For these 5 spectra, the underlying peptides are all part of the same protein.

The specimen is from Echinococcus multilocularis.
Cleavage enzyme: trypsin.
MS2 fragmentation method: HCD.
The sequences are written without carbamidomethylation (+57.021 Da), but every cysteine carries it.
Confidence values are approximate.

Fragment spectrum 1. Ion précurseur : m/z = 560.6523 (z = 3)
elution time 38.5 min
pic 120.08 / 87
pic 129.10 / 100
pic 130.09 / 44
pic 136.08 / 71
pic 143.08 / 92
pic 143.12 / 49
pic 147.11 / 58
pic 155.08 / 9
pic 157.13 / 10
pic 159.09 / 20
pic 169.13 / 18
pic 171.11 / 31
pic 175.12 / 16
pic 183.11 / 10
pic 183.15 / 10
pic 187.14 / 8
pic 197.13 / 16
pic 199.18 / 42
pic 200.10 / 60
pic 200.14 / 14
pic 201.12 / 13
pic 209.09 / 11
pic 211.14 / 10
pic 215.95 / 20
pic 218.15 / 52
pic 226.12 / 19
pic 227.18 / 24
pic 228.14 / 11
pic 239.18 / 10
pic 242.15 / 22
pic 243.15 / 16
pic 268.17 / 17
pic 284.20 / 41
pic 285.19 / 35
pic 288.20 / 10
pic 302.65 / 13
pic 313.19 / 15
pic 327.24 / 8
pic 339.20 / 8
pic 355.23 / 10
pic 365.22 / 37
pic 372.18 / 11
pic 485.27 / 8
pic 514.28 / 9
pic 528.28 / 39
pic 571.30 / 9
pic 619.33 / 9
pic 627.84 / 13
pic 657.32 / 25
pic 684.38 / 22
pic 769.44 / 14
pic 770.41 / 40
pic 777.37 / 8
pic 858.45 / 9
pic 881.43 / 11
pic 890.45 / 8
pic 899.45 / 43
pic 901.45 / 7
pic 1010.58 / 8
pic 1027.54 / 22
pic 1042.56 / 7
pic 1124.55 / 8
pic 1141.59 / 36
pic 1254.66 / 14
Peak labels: y1 at 147.11; y2 at 218.15; y3 at 365.22; y3²⁺ at 183.11; y4 at 528.28; y5 at 657.32; y6 at 770.41; y7 at 899.45; y8 at 1027.54; y8²⁺ at 514.28; y9 at 1141.59; y9²⁺ at 571.30; y10 at 1254.66; y10²⁺ at 627.84; y11²⁺ at 684.38; y13²⁺ at 769.44; b2 at 143.08; b3 at 200.10; b4 at 313.19; y1-H2O at 129.10; y1-NH3 at 130.09; y2-NH3 at 201.12; y10-NH3²⁺ at 619.33; a4 at 285.19; int. GL-CO at 143.12; int. GL at 171.11; int. LL-CO at 199.18; int. LL at 227.18; int. LN at 228.14; int. AGL at 242.15; int. NK at 243.15; int. GLL at 284.20; int. AGLL at 355.23; int. LNKE at 485.27; immonium F at 120.08; immonium Y at 136.08
Leading candidate: AAGLLLNKELEYFAK (prob. 0.99)

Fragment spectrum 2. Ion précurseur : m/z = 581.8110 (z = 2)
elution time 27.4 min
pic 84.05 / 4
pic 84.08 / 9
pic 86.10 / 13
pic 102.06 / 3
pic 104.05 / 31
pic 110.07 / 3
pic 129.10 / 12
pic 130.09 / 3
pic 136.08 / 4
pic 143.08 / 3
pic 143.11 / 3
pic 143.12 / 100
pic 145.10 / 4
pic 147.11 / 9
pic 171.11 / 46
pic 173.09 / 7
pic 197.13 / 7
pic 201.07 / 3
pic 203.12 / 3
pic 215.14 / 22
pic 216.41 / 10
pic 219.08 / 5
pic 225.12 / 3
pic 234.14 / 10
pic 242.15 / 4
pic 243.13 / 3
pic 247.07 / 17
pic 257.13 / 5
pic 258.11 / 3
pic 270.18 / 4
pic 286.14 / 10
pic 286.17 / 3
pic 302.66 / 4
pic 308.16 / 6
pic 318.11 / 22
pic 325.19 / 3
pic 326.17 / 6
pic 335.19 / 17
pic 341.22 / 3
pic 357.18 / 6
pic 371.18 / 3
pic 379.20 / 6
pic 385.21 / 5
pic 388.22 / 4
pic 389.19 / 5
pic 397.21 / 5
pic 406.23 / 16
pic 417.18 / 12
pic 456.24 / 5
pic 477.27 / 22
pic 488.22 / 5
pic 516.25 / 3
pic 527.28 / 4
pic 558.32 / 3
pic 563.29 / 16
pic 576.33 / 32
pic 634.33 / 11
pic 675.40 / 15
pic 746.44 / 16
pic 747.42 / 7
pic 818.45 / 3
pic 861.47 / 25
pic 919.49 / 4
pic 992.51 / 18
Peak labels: y1 at 147.11; y2 at 234.14; y3 at 335.19; y4 at 406.23; y5 at 477.27; y6 at 576.33; y7 at 675.40; y8 at 746.44; y9 at 861.47; y10 at 992.51; b2 at 171.11; b4 at 417.18; b5 at 488.22; y1-H2O at 129.10; y1-NH3 at 130.09; y4-H2O at 388.22; y6-H2O at 558.32; a2 at 143.12; a4 at 389.19; int. AA at 143.08; int. AT-CO at 145.10; int. AT at 173.09; int. MD-CO at 219.08; int. VAA at 242.15; int. MD at 247.07; int. AVV at 270.18; int. DAV at 286.14; int. MDA at 318.11; int. AVVA at 341.22; int. DAVV at 385.21; immonium K-NH3 at 84.08; immonium M at 104.05
Leading candidate: AVMDAVVAATSK (prob. 0.99)

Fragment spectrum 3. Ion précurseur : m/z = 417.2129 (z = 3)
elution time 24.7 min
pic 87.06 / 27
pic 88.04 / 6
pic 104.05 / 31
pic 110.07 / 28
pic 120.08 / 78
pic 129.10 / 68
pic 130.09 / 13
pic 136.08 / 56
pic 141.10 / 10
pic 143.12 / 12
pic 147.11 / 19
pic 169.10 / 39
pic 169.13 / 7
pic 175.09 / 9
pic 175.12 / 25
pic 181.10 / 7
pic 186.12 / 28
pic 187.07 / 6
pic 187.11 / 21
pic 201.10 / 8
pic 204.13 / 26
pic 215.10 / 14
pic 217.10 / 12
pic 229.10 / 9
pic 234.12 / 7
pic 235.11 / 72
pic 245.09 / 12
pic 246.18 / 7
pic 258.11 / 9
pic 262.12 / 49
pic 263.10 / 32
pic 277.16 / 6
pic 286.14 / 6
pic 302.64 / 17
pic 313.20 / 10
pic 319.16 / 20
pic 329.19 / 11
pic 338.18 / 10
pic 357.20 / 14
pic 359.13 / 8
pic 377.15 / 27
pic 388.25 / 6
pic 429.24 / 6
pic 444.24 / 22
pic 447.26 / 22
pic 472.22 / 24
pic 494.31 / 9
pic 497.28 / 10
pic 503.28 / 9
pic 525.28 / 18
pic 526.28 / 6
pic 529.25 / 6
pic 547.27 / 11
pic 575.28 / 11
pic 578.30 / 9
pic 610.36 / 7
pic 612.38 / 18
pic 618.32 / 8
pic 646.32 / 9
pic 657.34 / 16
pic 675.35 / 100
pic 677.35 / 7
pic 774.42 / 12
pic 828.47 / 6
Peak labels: y1 at 147.11; y2 at 204.13; y3 at 319.16; y4 at 447.26; y5 at 578.30; y6 at 675.35; y6²⁺ at 338.18; y7 at 774.42; b2 at 215.10; b5 at 575.28; y1-H2O at 129.10; y1-NH3 at 130.09; y2-H2O at 186.12; y4-H2O at 429.24; y6-H2O at 657.34; a2 at 187.11; int. PMK at 357.20; int. DFN at 377.15; int. PMKD at 472.22; int. PMKDG at 529.25; immonium N at 87.06; immonium D at 88.04; immonium M at 104.05; immonium F at 120.08
Leading candidate: VDFNVPMKDGK (prob. 0.99)

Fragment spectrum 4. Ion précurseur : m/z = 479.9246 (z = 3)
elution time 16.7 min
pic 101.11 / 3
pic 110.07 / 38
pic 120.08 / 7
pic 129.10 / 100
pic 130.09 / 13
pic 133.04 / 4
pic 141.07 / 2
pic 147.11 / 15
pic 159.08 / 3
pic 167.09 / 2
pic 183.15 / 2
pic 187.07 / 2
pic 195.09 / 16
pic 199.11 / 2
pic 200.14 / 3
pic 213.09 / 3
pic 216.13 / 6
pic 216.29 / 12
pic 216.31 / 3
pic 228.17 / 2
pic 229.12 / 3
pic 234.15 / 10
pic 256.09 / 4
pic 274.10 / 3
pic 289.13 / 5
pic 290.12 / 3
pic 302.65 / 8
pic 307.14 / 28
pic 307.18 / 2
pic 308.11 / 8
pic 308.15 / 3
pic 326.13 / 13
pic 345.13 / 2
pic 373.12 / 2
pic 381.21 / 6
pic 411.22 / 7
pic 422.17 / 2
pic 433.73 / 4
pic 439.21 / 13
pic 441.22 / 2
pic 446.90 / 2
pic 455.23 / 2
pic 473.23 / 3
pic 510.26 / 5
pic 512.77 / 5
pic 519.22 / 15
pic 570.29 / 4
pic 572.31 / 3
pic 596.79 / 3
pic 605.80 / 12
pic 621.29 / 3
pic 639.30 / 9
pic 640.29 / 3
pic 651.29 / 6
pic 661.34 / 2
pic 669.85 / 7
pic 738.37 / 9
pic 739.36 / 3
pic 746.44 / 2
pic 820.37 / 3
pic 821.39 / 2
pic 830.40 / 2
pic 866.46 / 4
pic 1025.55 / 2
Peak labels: y1 at 147.11; y2 at 234.15; y3 at 381.21; y4 at 510.26; y5 at 639.30; y6 at 738.37; y7 at 866.46; y7²⁺ at 433.73; y9²⁺ at 512.77; y10²⁺ at 570.29; y11²⁺ at 605.80; y12²⁺ at 669.85; y12³⁺ at 446.90; b2 at 228.17; b6 at 572.31; y1-H2O at 129.10; y1-NH3 at 130.09; y2-H2O at 216.13; y5-H2O at 621.29; y11-H2O²⁺ at 596.79; y12-NH3²⁺ at 661.34; b4-NH3²⁺ at 199.11; int. ADS-H2O at 256.09; int. ADS at 274.10; immonium K at 101.11; immonium F at 120.08
Leading candidate: VKADSAKVEEFSK (prob. 0.99)
Probable second peptide in the scan: HGMIPDCK (2+), giving b2 at 195.09; y2 at 307.14; b3 at 326.13; y3 at 422.17; b4 at 439.21; y4 at 519.22; b6 at 651.29; y7 at 820.37

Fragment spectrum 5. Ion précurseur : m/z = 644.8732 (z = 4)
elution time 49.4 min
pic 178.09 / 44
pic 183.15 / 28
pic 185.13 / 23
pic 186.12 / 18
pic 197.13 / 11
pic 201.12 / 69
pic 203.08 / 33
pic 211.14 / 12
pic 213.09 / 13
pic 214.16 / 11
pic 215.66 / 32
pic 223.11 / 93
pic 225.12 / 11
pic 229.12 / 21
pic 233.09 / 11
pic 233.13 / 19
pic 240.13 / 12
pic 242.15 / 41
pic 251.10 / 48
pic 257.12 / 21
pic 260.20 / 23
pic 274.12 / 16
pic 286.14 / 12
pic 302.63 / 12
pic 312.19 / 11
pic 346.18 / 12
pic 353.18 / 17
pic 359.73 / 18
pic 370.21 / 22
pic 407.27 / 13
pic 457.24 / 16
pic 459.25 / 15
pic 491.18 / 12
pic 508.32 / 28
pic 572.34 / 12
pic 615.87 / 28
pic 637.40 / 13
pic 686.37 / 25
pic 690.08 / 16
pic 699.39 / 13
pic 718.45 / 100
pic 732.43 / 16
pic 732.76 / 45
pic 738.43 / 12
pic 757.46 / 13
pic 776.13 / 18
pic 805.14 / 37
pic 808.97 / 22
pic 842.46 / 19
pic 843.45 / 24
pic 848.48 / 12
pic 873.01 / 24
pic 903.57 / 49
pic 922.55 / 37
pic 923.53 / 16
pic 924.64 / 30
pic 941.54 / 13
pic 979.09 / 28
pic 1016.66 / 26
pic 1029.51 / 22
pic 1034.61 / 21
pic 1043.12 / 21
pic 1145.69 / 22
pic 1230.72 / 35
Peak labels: y2 at 260.20; y3 at 407.27; y4 at 508.32; y6 at 718.45; y6²⁺ at 359.73; y8 at 903.57; y9 at 1016.66; y10 at 1145.69; y11²⁺ at 637.40; y14²⁺ at 808.97; y15²⁺ at 873.01; y16²⁺ at 922.55; y17²⁺ at 979.09; y18²⁺ at 1043.12; y19³⁺ at 738.43; y20³⁺ at 776.13; y21³⁺ at 805.14; b2 at 251.10; y18-NH3²⁺ at 1034.61; b2-H2O at 233.09; b3-H2O at 346.18; a2 at 223.11; int. PI-CO at 183.15; int. GK at 186.12; int. SL at 201.12; int. PI at 211.14; int. LQ-CO at 214.16; int. VE at 229.12; int. LQ at 242.15; int. QQ at 257.12; int. PIT at 312.19; int. LQQ at 370.21; int. SLQQ at 457.24; int. PITFL at 572.34
Leading candidate: YSLQQIVKDVEKELGKPITFLK (prob. 0.99)

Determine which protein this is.
Phosphoglycerate kinase (EmuJ_001043100, A0A068YDR2).

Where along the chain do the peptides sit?
VDFNVPMKDGK (22-32), YSLQQIVKDVEKELGKPITFLK (74-95), VKADSAKVEEFSK (138-150), AAGLLLNKELEYFAK (183-197), AVMDAVVAATSK (352-363).

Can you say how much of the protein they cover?
Out of 433 residues, 73; that is 17%.